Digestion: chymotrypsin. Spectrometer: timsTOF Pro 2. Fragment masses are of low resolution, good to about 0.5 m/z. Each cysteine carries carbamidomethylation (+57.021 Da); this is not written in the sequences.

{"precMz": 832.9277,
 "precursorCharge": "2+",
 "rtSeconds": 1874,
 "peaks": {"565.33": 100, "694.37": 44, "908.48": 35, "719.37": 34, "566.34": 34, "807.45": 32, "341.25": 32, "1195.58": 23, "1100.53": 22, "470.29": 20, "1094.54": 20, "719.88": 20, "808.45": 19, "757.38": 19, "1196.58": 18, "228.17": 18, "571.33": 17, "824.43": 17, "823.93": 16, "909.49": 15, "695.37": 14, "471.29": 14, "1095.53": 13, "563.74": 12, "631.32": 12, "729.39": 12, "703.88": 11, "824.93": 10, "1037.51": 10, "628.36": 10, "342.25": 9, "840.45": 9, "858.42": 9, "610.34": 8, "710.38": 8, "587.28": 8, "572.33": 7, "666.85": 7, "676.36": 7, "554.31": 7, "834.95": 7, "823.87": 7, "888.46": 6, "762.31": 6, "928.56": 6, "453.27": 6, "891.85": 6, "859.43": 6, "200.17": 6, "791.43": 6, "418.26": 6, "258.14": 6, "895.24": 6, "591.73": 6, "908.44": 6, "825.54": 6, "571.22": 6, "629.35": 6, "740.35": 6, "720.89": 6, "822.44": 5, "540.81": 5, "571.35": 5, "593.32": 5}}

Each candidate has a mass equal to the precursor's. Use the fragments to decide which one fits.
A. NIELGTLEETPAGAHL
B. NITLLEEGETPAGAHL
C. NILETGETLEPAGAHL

Answer: C (NILETGETLEPAGAHL). Counting the matched b and y ions gives 9 for A, 5 for B and 16 for C.

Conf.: 99%
Explained peaks: 565.33: y6 | 694.37: y7 +E | 807.45: y8 +L | 908.48: y9 +T | 1037.51: y10 +E | 1094.54: y11 +G | 1195.58: y12 +T | 719.37: y14²⁺ +LE | 228.17: b2 +NI | 341.25: b3 +L | 470.29: b4 +E | 571.33: b5 +T | 628.36: b6 +G | 757.38: b7 +E | 858.42: b8 +T | 1100.53: b10 +LE | 676.36: y7-H2O | 710.38: y14-H2O²⁺ | 453.27: b4-NH3 | 554.31: b5-NH3 | 610.34: b6-H2O | 740.35: b7-NH3 | 840.45: b8-H2O | 200.17: a2 | 729.39: a7 | 823.93: precursor-H2O²⁺ | 566.34: y6 M+1 | 695.37: y7 M+1 | 808.45: y8 M+1 | 859.43: b8 M+1 | 909.49: y9 M+1 | 1095.53: y11 M+1 | 1196.58: y12 M+1